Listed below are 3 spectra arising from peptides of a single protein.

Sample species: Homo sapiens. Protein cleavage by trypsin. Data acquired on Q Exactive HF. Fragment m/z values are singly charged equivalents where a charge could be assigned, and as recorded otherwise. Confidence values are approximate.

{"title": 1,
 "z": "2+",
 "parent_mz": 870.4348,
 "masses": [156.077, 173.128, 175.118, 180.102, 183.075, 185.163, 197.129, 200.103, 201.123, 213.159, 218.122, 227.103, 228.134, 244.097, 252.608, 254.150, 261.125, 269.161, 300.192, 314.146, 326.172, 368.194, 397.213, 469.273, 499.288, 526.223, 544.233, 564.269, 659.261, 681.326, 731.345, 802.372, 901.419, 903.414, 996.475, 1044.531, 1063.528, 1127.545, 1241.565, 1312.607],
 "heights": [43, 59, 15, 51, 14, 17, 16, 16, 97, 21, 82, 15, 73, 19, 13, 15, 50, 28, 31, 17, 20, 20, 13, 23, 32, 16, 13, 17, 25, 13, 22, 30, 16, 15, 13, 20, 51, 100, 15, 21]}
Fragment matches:
mz,ion
156.077,y1
269.161,y2
469.273,y4
731.345,y6
802.372,y7
1127.545,y10
564.269,y10++
1241.565,y11
1312.607,y12
201.123,b2
300.192,b3
499.288,b5
173.128,a2
185.163,int LV-CO
200.103,int QA
213.159,int LV
227.103,int PE
228.134,int VQ
314.146,int QAN
326.172,int PEV
Sequence: SLVQANPEVAM[+15.9949]DSIIH - 0.99

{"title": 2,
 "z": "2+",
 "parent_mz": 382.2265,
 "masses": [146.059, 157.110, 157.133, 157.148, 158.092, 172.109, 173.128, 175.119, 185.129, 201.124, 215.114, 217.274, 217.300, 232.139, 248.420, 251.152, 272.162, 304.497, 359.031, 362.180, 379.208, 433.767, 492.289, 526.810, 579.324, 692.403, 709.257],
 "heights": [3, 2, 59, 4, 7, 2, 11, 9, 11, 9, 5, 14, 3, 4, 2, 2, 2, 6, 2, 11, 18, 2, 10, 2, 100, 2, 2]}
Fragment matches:
mz,ion
175.119,y1
232.139,y2
379.208,y3
492.289,y4
579.324,y5
692.403,y6
185.129,b2
272.162,b3
158.092,y1-NH3
215.114,y2-NH3
362.180,y3-NH3
157.133,a2
173.128,int IS-CO
201.124,int IS
Sequence: AISLFGR - 0.99

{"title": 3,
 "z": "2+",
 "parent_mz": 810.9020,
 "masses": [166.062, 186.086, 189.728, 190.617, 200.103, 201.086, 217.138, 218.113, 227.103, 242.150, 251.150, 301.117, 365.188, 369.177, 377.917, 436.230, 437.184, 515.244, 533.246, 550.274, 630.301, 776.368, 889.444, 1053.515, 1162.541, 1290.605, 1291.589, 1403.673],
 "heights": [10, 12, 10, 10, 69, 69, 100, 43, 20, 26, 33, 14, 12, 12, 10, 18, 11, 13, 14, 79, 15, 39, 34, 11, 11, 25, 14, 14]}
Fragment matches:
mz,ion
218.113,y2
251.150,b2
365.188,b3
436.230,b4
550.274,b5
776.368,b7
889.444,b8
1162.541,b11
1290.605,b12
1403.673,b13
200.103,y2-H2O
201.086,y2-NH3
1053.515,y10-H2O
533.246,b5-NH3
630.301,b6-NH3
186.086,int NA
227.103,int PE
242.150,int QI
Sequence: IHNANPELTDGQIQA - 0.99

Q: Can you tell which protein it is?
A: Acetyl-CoA carboxylase 1 (ACACA, Q13085).